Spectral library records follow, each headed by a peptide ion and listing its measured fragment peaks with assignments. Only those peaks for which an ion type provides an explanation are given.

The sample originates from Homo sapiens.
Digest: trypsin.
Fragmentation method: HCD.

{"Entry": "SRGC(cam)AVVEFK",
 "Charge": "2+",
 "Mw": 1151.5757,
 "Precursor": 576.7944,
 "productMz": [859.4050, 294.1800, 147.1123, 120.0806, 129.1019, 631.2962, 730.3640, 130.0859, 831.4105, 1006.4734, 405.2120, 702.3690, 102.0550, 978.4789, 316.1513, 423.2226, 603.3006, 276.1699, 532.2266, 522.2908, 229.1176, 365.6855, 567.7906, 909.4470, 227.1133, 277.1532, 568.2849, 171.1486, 244.1383, 199.1433, 277.1171, 430.2063, 266.6182, 249.1223, 101.1072, 614.2727],
 "i": [999, 674, 466, 451, 438, 349, 345, 235, 235, 198, 157, 145, 116, 116, 95, 93, 91, 90, 81, 68, 67, 62, 56, 55, 53, 44, 39, 39, 34, 31, 27, 24, 24, 24, 22, 19],
 "annotation": ["b8", "y2", "y1", "immonium F", "y1-H2O", "b6", "b7", "y1-NH3", "a8", "b9", "y3-H2O", "a7", "immonium E", "a9", "b6(2+)", "y3", "a6", "y2-H2O", "b5", "y4", "int VE", "b7(2+)", "precursor-H2O(2+)", "y8", "b2-NH3", "y2-NH3", "precursor-NH3(2+)", "int VV-CO", "b2", "int VV", "int EF", "b8(2+)", "b5(2+)", "int EF-CO", "immonium K", "b6-NH3"]}
Est. probability: 99%

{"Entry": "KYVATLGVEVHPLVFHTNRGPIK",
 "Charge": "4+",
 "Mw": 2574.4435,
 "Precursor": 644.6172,
 "productMz": [129.1022, 689.9006, 110.0715, 950.5291, 136.0755, 872.4861, 758.4295, 235.1433, 120.0809, 147.1126, 1378.7961, 922.5206, 1007.0711, 640.3658, 272.1594, 807.9647, 785.4605, 187.1438, 130.0861, 1093.1135, 640.6149, 961.5353, 263.1387, 1060.6025, 292.1643, 1057.5995, 671.7191, 247.1433, 183.1489, 922.0162, 1069.5823, 171.1123, 680.8949, 749.4268, 391.2343, 733.4185, 215.1385, 599.3370, 211.1438, 462.2678, 102.0552, 634.0233, 275.1377, 505.9524, 832.4938, 143.1179, 863.4807, 942.0221, 237.1347, 274.1540, 373.2220, 705.4056, 173.0920],
 "i": [999, 746, 522, 370, 339, 272, 256, 223, 203, 186, 183, 177, 176, 153, 146, 144, 142, 139, 139, 135, 133, 127, 120, 118, 107, 104, 93, 91, 91, 90, 88, 86, 86, 82, 78, 76, 75, 75, 74, 71, 70, 69, 68, 68, 67, 66, 65, 64, 64, 63, 61, 57, 53],
 "annotation": ["y1-H2O", "y12(2+)", "immonium H", "y17(2+)", "immonium Y", "y15(2+)", "y13(2+)", "int YV-CO", "immonium F", "y1", "y12", "y8", "y18(2+)", "precursor-NH3(4+)", "int VAT", "y14(2+)", "y7", "int TL-CO", "y1-NH3", "y20(2+)", "precursor-NH3(4+)+i", "b9", "int YV", "b10", "b2", "y19(2+)", "y18(3+)", "int VF", "int PL-CO", "y16(2+)", "y9", "int VA", "y12-H2O(2+)", "y13-H2O(2+)", "b3", "b7", "int TL", "b11(2+)", "int PL", "b4", "immonium E", "y17(3+)", "b2-NH3", "y13(3+)", "b8", "int VA-CO", "y15-H2O(2+)", "y17-NH3(2+)", "int VH", "b2-H2O", "b3-H2O", "y19(3+)", "int AT"]}
Est. probability: 99%